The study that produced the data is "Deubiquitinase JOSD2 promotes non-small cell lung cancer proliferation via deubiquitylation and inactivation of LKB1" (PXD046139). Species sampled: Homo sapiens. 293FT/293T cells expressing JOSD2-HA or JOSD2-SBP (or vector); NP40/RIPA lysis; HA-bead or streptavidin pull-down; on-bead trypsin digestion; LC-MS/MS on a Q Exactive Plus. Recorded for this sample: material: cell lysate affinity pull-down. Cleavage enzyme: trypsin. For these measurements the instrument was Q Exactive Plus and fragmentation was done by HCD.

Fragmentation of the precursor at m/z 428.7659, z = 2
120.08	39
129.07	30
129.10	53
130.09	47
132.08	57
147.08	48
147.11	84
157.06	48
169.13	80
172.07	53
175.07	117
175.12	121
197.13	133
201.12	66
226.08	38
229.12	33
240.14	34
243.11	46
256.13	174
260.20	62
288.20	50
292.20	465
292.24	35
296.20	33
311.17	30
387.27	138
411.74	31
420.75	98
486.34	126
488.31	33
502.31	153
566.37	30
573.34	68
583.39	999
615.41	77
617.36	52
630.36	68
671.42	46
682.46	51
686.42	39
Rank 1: SSVPVVLR - 99%
Monoisotopic mass: 855.5178 Da; Precursor mass error: -0.6 ppm; Bond coverage: 6 of 7; Taxon: Homo sapiens; Measured neutral mass: 855.517 Da; Peptide ends: one end was not made by the enzyme
Peak assignments: 583.39 is y5, 292.20 is y5(2+), 256.13 is b3-H2O, 387.27 is y3, 197.13 is internal-VP, 486.34 is y4, 175.12 is y1, 175.07 is b2, 169.13 is internal-VP-CO, 682.46 is y6, 288.20 is y2, 147.08 is a2, 157.06 is b2-H2O, 296.20 is internal-VPV, 566.37 is y5-NH3